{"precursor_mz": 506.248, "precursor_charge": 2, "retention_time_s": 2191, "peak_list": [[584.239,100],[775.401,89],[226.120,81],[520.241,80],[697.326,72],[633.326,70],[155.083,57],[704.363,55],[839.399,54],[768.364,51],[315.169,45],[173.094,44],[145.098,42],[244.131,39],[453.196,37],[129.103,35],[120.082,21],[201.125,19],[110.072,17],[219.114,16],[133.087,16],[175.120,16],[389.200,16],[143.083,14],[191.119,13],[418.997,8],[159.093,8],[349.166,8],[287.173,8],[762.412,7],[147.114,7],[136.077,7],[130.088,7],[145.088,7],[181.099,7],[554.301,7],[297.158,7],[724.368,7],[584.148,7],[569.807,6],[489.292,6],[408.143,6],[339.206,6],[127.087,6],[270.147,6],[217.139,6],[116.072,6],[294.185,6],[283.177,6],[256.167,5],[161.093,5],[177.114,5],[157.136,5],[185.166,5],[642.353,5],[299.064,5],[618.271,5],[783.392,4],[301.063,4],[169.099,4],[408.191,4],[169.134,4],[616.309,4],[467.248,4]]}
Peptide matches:
- ATAAIMMM[Oxidation]R - 0.60
- ATAAIMM[Oxidation]MR - 0.35
Protein: Serpin B6 (SERPINB6, P35237); Protein positions: 333-341; Taxon: Homo sapiens
Marked peaks for the leading candidate: 143.083 -> int AA, 145.098 -> a2, 155.083 -> b2-H2O, 173.094 -> b2, 175.120 -> y1, 226.120 -> b3-H2O, 244.131 -> b3, 256.167 -> int AAI, 287.173 -> a4, 297.158 -> b4-H2O, 315.169 -> b4, 349.166 -> y5++, 389.200 -> y3-CH4SO, 453.196 -> y3, 520.241 -> y4-CH4SO, 584.239 -> y4, 633.326 -> y5-CH4SO, 697.326 -> y5, 704.363 -> y6-CH4SO, 768.364 -> y6, 775.401 -> y7-CH4SO, 839.399 -> y7

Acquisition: Sample: Homo sapiens. Method used for fragmentation: HCD.